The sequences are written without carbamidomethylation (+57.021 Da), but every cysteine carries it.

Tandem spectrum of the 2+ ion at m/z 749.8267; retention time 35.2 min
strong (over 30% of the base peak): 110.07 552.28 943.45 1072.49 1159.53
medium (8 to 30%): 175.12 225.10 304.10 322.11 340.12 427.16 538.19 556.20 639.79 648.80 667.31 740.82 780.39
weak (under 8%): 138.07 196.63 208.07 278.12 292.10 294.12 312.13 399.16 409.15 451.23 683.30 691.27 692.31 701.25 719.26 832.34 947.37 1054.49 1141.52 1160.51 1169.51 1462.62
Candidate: DSHSEYIDTFER (confidence 99%)
Mods: none | Formula: C64H91N17O25 | Share of listed intensity explained: 83% | Bonds covered: 10 of 11 | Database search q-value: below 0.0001 | Source protein: Phosphopantothenate-cysteine ligase (SMACR_05243, A0A8S8ZTD0) | Location: 404-415 | Taxon: Sordaria macrospora | Residues the ladder does not order: F10-E11
Fragment annotation: 1159.53 -> y9, 943.45 -> y7, 1072.49 -> y8, 552.28 -> y4, 780.39 -> y6, 340.12 -> b3, 322.11 -> b3-H2O, 225.10 -> internal SH, 667.31 -> y5, 648.80 -> y10 2+, 175.12 -> y1, 427.16 -> b4, 639.79 -> y10-H2O 2+, 740.82 -> p-H2O 2+, 538.19 -> b5-H2O, 556.20 -> b5, 719.26 -> b6, 1141.52 -> y9-H2O, 1054.49 -> y8-H2O, 409.15 -> b4-H2O, 947.37 -> b8, 312.13 -> a3, 692.31 -> y11 2+, 691.27 -> a6, 832.34 -> b7, 701.25 -> b6-H2O, 399.16 -> a4, 683.30 -> y11-H2O 2+, 451.23 -> y3

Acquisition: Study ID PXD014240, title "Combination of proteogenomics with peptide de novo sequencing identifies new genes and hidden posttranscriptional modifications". Sample: Sordaria macrospora. The sample: strain: R19027 (wild type); genotype: wild type; genome: PRJNA391581; material: mycelium; time: 7 days; medium: BMM liquid medium; method: trypsin digestion, pH 8. The sample was digested using trypsin.